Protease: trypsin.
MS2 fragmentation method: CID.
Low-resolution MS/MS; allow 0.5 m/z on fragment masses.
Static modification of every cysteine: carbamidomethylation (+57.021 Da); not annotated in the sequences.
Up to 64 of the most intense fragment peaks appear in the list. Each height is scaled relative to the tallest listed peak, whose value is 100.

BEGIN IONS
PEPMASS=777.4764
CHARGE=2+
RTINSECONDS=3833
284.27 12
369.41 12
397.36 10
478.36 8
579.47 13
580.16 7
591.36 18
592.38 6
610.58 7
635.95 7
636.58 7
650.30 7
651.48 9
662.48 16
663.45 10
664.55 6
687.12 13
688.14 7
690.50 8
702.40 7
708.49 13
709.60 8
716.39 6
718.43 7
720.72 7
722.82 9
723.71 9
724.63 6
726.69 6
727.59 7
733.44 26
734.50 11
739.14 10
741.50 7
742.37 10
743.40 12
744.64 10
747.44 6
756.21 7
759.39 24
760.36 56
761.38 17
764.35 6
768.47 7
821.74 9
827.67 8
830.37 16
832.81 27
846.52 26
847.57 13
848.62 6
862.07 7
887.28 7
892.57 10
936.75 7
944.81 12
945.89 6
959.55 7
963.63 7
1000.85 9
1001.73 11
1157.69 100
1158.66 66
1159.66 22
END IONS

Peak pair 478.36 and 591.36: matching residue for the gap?
The difference is 113.00, which corresponds to leucine or isoleucine (L/I), residue mass 113.08.

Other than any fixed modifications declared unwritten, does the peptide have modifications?
No, nothing to report.

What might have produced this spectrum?
1. LGILPTILAALMTAR 99%

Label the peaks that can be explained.
y11: 1157.69
y11 M+1: 1158.66
y7: 733.44
y8: 846.52
y5: 591.36
y6: 662.48
y8 M+1: 847.57
b7: 708.49
y11^2: 579.47
a4: 369.41
b3: 284.27
y7 M+1: 734.50
b4: 397.36
b9: 892.57
b7-18: 690.50
y4: 478.36
b7 M+1: 709.60
y9: 959.55
precursor-18^2: 768.47
b10: 963.63
y12^2: 635.95
y5 M+1: 592.38
y7-17: 716.39

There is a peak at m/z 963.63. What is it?
The peak at m/z 963.63 is the ion b10, which here means the first 10 residues (LGILPTILAA), charge 1+.

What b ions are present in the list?
b3, b4, b7, b9 and b10.

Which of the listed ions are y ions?
y4, y5, y6, y7, y8, y9, y11 and y12.